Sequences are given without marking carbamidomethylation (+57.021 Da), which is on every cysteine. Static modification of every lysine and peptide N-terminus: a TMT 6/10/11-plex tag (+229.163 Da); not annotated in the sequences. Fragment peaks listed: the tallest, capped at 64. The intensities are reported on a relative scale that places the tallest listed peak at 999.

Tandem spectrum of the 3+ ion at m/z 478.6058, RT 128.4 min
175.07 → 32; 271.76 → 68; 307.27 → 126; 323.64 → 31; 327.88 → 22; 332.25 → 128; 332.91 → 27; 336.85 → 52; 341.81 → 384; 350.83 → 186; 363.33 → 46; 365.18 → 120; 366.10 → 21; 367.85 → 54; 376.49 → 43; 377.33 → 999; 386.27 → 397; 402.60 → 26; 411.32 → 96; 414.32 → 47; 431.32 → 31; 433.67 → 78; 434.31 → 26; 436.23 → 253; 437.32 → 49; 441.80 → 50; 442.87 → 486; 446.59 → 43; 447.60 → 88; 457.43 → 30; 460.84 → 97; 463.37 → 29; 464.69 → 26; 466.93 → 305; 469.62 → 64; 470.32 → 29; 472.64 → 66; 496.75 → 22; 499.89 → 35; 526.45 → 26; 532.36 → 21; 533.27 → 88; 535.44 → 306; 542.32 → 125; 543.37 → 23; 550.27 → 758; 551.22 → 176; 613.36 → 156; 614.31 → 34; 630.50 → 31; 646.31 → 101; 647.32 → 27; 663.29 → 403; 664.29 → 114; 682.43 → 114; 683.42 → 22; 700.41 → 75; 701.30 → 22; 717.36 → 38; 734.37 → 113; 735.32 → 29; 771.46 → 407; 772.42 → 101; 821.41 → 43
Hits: {"ALQASALNAW(kyn)R": "fairly high"}
Modified residues: oxidation to kynurenine on W10 | Molecular formula: C60[13C]4H105N18[15N]O18 | Error: -2.4 ppm | Explained intensity: 82% | Cleavages seen: 9 of 10 | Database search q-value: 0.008 | Source protein: Fructose-bisphosphate aldolase C (Aldoc, P05063) | Measured neutral mass: 1432.796 Da
Peak annotations: y1 175.07, b4++ 307.27, y5++ 332.25, b5-H2O++ 341.81, b5++ 350.83, y2 365.18, y2 isotope 366.10, y6++ 367.85, b6-H2O++ 377.33, a2 or b6++ 386.27, y7++ 411.32, b2 414.32, y3 436.23, y3 isotope 437.32, b7++ 442.87, y4-NH3 533.27, b9++ 535.44, b3 542.32, b3 isotope 543.37, y4 550.27, y4 isotope 551.22, b4 613.36, b4 isotope 614.31, y5-NH3 646.31, y5-NH3 isotope 647.32, y5 663.29, y5 isotope 664.29, b5-H2O 682.43, b5 700.41, b5 isotope 701.30, y6 734.37, y6 isotope 735.32, b6 771.46, b6 isotope 772.42, y7 821.41

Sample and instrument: Sample: Mus musculus. The enzyme used for digestion was trypsin. Setup: Orbitrap Fusion Lumos, CID. Low-resolution MS/MS; allow 0.5 m/z on fragment masses.